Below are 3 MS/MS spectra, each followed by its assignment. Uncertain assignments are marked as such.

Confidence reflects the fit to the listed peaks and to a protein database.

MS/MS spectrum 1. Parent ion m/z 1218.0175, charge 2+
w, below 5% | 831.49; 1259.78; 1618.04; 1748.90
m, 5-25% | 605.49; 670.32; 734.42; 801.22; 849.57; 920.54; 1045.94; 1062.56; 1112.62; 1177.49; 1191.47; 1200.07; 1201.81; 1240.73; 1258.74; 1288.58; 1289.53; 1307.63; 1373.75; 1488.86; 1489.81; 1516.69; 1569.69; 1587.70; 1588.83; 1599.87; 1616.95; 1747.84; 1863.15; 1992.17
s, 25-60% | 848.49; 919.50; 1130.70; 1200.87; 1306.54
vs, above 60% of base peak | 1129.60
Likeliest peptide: ESQVEDMQDDEPLANEQNTSR [99%]
Modifications: none | Molecular formula: C95H151N29O44S | Mass error: +0.6 ppm | Protein's organism: Saccharomyces cerevisiae
Ions assigned:
y(5): 605.49
b(6)-H2O: 670.32
y(6): 734.42
y(7)-NH3: 831.49
y(7): 848.49
y(7)+i: 849.57
y(8): 919.50
y(8)+i: 920.54
y(18)(2+): 1045.94
b(9): 1062.56
y(10)-NH3: 1112.62
y(10): 1129.60
y(10)+i: 1130.70
b(10): 1177.49
y(11)-H2O: 1240.73
y(11): 1258.74
y(11)+i: 1259.78
b(11)-H2O: 1288.58
b(11): 1306.54
b(11)+i: 1307.63
y(12): 1373.75
y(13): 1488.86
y(13)+i: 1489.81
b(13): 1516.69
b(14)-H2O: 1569.69
b(14): 1587.70
b(14)+i: 1588.83
y(14)-NH3: 1599.87
y(14): 1616.95
y(14)+i: 1618.04
y(15): 1747.84
y(15)+i: 1748.90

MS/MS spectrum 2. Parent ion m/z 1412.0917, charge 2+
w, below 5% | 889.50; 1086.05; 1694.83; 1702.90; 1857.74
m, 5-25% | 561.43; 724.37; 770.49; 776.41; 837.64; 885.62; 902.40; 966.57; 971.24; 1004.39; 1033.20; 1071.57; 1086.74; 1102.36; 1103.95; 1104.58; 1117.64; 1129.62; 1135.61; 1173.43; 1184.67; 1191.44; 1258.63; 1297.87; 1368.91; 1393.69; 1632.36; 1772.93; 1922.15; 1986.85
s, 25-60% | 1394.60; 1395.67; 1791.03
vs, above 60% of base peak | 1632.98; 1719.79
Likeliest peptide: VFMDYDMMASPNYEYEIYDANNK [90%]
Modifications: none | Molecular formula: C125H175N27O42S3 | Mass error: +4.9 ppm | Protein's organism: Saccharomyces cerevisiae
Ions assigned:
y(5): 561.43
y(6): 724.37
y(7): 837.64
b(7): 902.40
y(8): 966.57
b(8): 1033.20
b(9): 1104.58
y(9): 1129.62
b(10)-H2O: 1173.43
b(10): 1191.44
y(10): 1258.63
y(13): 1632.98
b(14): 1694.83
y(14)-NH3: 1702.90
y(14): 1719.79
y(15)-H2O: 1772.93
y(15): 1791.03
b(15): 1857.74
y(16): 1922.15
b(16): 1986.85

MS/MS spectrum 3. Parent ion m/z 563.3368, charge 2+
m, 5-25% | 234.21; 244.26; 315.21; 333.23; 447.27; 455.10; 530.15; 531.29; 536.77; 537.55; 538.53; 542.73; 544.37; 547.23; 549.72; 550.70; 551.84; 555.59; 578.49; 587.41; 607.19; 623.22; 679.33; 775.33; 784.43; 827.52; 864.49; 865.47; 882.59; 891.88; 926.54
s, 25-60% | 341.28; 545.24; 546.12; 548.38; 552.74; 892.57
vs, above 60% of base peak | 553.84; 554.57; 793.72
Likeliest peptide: VVYVPINPPK [40%]
Ions assigned:
y(2): 244.26
y(6)(2+): 333.23
y(3): 341.28
y(4): 455.10
precursor-H2O(2+): 554.57
b(8)-H2O: 864.49
b(8)-NH3: 865.47
b(8): 882.59

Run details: The sample under study is from Saccharomyces cerevisiae. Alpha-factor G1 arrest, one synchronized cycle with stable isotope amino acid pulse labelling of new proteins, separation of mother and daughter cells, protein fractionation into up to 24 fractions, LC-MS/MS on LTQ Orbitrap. Digestion was done with trypsin. Analysis was carried out on LTQ Orbitrap. The fragment scans are low resolution (about ±0.5 m/z).